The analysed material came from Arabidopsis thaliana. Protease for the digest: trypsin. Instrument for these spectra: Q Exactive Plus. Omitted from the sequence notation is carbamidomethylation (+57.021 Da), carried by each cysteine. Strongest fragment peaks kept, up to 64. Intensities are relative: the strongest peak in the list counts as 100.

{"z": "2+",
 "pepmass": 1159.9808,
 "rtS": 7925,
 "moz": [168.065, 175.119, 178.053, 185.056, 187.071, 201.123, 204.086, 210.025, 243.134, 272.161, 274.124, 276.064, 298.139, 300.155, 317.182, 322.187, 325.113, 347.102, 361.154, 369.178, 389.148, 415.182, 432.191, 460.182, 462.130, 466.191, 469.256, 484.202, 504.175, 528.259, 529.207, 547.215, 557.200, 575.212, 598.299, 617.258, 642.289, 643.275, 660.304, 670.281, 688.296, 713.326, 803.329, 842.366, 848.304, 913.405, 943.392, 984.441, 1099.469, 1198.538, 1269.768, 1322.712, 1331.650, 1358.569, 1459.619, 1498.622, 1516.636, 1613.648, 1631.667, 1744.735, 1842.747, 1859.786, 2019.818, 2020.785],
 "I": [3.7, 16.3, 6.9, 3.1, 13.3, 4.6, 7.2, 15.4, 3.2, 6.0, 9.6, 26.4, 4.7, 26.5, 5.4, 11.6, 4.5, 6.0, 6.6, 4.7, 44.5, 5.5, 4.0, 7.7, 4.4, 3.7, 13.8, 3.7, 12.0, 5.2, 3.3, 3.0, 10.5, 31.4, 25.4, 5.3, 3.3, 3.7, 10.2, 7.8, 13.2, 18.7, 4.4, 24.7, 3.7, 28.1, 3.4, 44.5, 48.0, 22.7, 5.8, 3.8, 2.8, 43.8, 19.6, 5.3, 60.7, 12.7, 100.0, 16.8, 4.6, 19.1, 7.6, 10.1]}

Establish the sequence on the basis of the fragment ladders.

The precursor has m/z 1159.9808 and charge 2+, which gives a neutral mass of 2317.947 Da.

y series from the C-terminal end, starting value H2O + H+ (19.018):
y1 175.119: +156.101 = R
y2 322.187: +147.068 = F
y3 469.256: +147.069 = F
y4 598.299: +129.043 = E
y5 713.326: +115.027 = D
y6 842.366: +129.040 = E
y7 913.405: +71.039 = A
y8 984.441: +71.036 = A
y9 1099.469: +115.028 = D
y10 1198.538: +99.069 = V
y11 1358.569: +160.031 = C(+57.02)
y12 1459.619: +101.050 = T
y13 1516.636: +57.017 = G
y14 1631.667: +115.031 = a gap consistent with D
y15 1744.735: +113.068 = L/I
Remainder from the last y ion to MH+: 574.22 = an unassigned stretch

Reading from the N-terminal end, the b series starts at a proton (1.007):
b(n) 187.071: +186.064 = tentatively W, or A + D, or E + G, order unknown
b(n) 300.155: +113.084 = L/I
b(n) 460.182: +160.027 = C(+57.02)
b(n) 575.212: +115.030 = D
b(n) 688.296: +113.084 = L/I
b(n) 803.329: +115.033 = a gap consistent with D

Partial sequence: <186.064>LCDL<115.033>GTCVDAAEDEFFR. Any L could be I.

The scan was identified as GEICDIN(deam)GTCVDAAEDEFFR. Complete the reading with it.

- GE: calculated 186.064, observed 186.064
- N(deam): calculated 115.027, observed 115.033
Peptide mass: 2317.947 Da (calculated).

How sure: near certain
Labelled peaks:
- 175.119: y1+
- 187.071: b2+
- 243.134: EI internal
- 272.161: a3+
- 274.124: IC internal
- 276.064: CD internal
- 300.155: b3+
- 322.187: y2+
- 361.154: TCV internal
- 389.148: ICD internal
- 432.191: a4+
- 460.182: b4+
- 469.256: y3+
- 504.175: CDIN(deam) internal
- 547.215: a5+
- 557.200: b5-H2O+
- 575.212: b5+
- 598.299: y4+
- 660.304: a6+
- 670.281: b6-H2O+
- 688.296: b6+
- 713.326: y5+
- 803.329: b7+
- 842.366: y6+
- 913.405: y7+
- 984.441: y8+
- 1099.469: y9+
- 1198.538: y10+
- 1358.569: y11+
- 1459.619: y12+
- 1498.622: y13-H2O+
- 1516.636: y13+
- 1613.648: y14-H2O+
- 1631.667: y14+
- 1744.735: y15+
- 1842.747: y16-NH3+
- 1859.786: y16+
- 2019.818: y17+